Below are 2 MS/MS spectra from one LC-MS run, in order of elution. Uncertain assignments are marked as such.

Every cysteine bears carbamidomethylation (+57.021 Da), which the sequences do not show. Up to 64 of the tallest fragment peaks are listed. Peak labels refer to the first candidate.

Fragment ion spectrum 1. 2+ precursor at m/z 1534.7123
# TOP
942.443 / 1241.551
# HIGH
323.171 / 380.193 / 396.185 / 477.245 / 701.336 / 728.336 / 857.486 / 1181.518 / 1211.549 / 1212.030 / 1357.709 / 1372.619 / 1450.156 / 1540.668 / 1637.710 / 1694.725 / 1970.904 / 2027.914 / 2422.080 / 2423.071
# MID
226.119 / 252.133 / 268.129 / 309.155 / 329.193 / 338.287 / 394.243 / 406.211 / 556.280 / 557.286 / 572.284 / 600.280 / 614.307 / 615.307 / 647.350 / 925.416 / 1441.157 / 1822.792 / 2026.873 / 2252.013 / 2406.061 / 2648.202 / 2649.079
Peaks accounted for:
226.119: int(PQ)
252.133: int(PGP)
268.129: int(P[+15.9949]GP)
309.155: int(GPPG)
323.171: int(PPGA)
329.193: y3
396.185: int(P[+15.9949]GPQ)
406.211: int(PGPPG)
477.245: int(PGPPGA)
557.286: y5
600.280: int(P[+15.9949]GPQGF)
614.307: y6
647.350: b8
701.336: y7
925.416: y10-NH3
942.443: y10
1211.549: y25²⁺
1241.551: y13
1372.619: y29²⁺
1441.157: y31-NH3²⁺
1540.668: y16
1637.710: y17
1694.725: y18
1822.792: y19
2026.873: y21
2252.013: y23
2422.080: y25
2423.071: y25 M+1
Proposed sequence: GLPGPPGAP[+15.9949]GPQGFQGPP[+15.9949]GEP[+15.9949]GEP[+15.9949]GASGPMGPR (outside chance, 35%)

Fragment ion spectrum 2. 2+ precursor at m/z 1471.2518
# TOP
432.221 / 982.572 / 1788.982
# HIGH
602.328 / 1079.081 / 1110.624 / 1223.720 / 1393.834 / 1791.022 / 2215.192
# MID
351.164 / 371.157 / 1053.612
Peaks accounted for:
371.157: int(PSGE)
432.221: y4
602.328: y6
982.572: y10
1053.612: y11
1079.081: y23²⁺
1110.624: y12
1223.720: y13
1393.834: y15
1788.982: y19
Proposed sequence: GPSGEAGTAGPP[+15.9949]GTP[+15.9949]GPQGLLGAPGILGLP[+15.9949]GSR (outside chance, 35%)

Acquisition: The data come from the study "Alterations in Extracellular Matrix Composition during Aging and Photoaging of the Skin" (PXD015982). This sample is of Homo sapiens origin. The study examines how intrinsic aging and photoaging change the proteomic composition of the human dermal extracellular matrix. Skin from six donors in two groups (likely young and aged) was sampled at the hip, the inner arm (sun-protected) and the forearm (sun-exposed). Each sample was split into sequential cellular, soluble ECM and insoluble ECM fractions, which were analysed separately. The sample: material: skin, hip. The enzyme used for digestion was trypsin. Instrument = LTQ Orbitrap Velos.